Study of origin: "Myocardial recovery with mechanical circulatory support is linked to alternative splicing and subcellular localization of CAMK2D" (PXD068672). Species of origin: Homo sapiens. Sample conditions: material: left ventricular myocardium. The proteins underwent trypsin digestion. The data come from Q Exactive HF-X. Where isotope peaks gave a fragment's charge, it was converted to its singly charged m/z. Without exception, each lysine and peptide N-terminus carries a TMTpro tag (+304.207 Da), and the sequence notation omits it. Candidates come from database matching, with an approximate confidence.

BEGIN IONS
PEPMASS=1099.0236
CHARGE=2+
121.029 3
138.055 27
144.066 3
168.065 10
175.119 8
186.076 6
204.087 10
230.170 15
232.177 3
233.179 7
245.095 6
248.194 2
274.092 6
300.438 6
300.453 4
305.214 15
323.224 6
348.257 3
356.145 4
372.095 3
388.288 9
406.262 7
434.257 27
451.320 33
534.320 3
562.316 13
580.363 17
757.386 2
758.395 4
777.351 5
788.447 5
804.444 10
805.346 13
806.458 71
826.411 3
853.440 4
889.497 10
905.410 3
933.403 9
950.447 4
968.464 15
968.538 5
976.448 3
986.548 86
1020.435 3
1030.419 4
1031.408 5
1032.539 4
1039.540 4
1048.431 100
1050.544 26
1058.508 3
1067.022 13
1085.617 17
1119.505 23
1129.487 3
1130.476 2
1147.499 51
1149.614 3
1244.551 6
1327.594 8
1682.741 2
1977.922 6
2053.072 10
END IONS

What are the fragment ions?
1048.431: b5
986.548: y6-CH4SO
806.458: y4
1147.499: b6
451.320: y1
434.257: b1
1050.544: y6
1119.505: a6
580.363: y2
1085.617: y7-CH4SO
305.214: intact tag
562.316: b2
1067.022: p-CH4SO++
805.346: b3
889.497: y5-CH4SO
933.403: b4
1327.594: b8-CH4SO
406.262: a1
245.095: internal PM(+15.99)
1244.551: b7
1031.408: b5-NH3
777.351: a3
788.447: y4-H2O
356.145: internal PEE
1032.539: y6-H2O
1030.419: b5-H2O
1129.487: b6-H2O
534.320: a2
905.410: a4
1020.435: a5
372.095: internal QY(+79.97)
1149.614: y7
1130.476: b6-NH3

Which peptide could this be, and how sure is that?
#1 EQY(+79.97)QDVPM(+15.99)PEEK | confident

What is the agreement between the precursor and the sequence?
Against the calculated m/z of 1099.0226, the error is +0.9 ppm.

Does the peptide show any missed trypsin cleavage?
Count: 0.